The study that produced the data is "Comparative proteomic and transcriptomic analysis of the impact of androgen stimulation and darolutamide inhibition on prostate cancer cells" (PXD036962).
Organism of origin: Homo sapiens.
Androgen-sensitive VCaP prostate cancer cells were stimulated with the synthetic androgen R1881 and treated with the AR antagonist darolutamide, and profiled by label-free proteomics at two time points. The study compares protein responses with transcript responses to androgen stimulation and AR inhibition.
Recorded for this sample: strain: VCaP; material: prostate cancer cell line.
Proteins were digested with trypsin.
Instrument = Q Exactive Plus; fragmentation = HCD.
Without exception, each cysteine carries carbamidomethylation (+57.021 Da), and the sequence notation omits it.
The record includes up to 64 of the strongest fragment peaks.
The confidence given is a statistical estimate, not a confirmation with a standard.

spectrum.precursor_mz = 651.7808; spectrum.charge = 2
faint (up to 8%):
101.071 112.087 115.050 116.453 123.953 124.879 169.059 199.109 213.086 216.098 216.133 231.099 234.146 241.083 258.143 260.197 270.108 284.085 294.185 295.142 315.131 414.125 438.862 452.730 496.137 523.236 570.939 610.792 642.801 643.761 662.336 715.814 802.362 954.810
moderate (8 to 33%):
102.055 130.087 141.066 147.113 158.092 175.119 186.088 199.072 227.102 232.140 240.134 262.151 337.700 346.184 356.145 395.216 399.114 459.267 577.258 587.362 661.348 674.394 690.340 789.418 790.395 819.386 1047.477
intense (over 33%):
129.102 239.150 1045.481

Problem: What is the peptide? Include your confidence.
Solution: [Gln->pyro-Glu]-QGDDDDSKINGR - 99%

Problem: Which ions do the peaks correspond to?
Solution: 101.07 immonium Q, 112.09 immonium R-NH3, 141.07 a2, 158.09 y1-NH3, 169.06 b2, 175.12 y1, 232.14 y2, 284.09 b3, 337.70 y6++, 346.18 y3, 395.22 y7++, 399.11 b4, 452.73 y8++, 459.27 y4, 496.14 b5-H2O, 587.36 y5, 674.39 y6, 789.42 y7

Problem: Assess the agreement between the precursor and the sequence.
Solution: Taking 651.7815 as the calculated m/z, the error equals -1.0 ppm.

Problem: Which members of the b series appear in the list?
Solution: b2, b3 and b4.

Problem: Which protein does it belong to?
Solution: Pumilio homolog 2 (PUM2, Q8TB72), residues 148 to 159.

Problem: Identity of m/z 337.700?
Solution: m/z 337.700 corresponds to y6++, i.e. the last 6 residues (SKINGR), charge 2+.